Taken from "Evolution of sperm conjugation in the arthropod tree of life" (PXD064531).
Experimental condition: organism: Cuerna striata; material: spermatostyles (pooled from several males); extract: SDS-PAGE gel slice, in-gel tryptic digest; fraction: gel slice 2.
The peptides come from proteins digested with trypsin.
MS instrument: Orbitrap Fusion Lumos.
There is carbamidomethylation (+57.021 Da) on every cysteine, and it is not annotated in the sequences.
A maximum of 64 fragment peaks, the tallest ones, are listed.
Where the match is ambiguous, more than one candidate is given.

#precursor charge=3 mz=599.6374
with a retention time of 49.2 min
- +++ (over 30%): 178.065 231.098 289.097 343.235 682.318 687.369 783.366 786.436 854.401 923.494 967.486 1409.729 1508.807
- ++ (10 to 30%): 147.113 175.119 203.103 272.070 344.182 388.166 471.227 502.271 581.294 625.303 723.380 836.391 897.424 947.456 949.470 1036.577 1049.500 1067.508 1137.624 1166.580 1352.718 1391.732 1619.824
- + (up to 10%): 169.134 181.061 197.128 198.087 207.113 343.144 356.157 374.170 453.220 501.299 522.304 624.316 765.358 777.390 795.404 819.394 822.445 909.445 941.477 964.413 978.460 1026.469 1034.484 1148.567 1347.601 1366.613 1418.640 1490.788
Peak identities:
147.113,y1 +K
343.235,y3 +PV
501.299,y5 +SA
687.369,y7 +GE
344.182,y7 2+
786.436,y8 +V
923.494,y9 +H
1036.577,y10 +L
1137.624,y11 +T
1352.718,y13 +SQ
1409.729,y14 +G
1508.807,y15 +V
289.097,b2 +CQ
388.166,b3 +V
1391.732,y14-H2O
1490.788,y15-H2O
1619.824,y16-NH3
272.070,b2-NH3
1366.613,b13-NH3
374.170,internal GSQT
Rank 1: CQVGSQTLHVGESAPVK [confident, 99%]
Formula: C75H125N23O26S
Calculated mass: 1795.8887 Da
Precursor error: +0.9 ppm
Share of listed intensity explained: 40%
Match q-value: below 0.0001
Precursor neutral mass: 1795.890 Da
Order taken from the database: C1-Q2, S5-Q6, G11-E12, S13-A14, P15-V16